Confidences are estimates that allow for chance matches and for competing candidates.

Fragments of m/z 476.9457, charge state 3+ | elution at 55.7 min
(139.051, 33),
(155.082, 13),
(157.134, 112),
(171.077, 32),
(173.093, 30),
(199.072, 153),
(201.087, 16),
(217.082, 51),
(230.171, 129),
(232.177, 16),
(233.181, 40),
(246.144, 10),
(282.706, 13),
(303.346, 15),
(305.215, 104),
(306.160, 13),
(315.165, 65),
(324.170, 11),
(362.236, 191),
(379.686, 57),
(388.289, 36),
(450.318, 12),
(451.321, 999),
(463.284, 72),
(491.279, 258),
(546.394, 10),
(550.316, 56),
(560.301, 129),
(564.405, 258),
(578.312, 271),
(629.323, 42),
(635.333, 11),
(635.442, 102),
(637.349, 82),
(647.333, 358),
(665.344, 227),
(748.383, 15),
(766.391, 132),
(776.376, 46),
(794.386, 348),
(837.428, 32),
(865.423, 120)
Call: (tmtpro)-GESSEALK(tmtpro) [0.99]
PTMs: a TMTpro tag on the N-terminus and a TMTpro tag on K8 | Bonds covered: 7 of 7 | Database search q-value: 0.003
Labelled peaks:
ion	m/z
y1	451.321
y2	564.405
y2^2	282.706
y3	635.442
b1	362.236
b2	491.279
b3	578.312
b4	665.344
b5	794.386
b6	865.423
y2-18	546.394
b3-18	560.301
b4-18	647.333
b5-18	776.376
a2	463.284
a3	550.316
a4	637.349
a5	766.391
a6	837.428
internal-EA-28	173.093
internal-ES-18	199.072
internal-EA	201.087
internal-ES	217.082
whole tag	305.215

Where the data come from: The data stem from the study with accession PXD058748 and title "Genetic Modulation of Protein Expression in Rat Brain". Sampled organism(s): Rattus norvegicus. Experimental condition: material: whole brain. Digestion protease: trypsin. For these measurements the instrument was Orbitrap Fusion and fragmentation was done by HCD.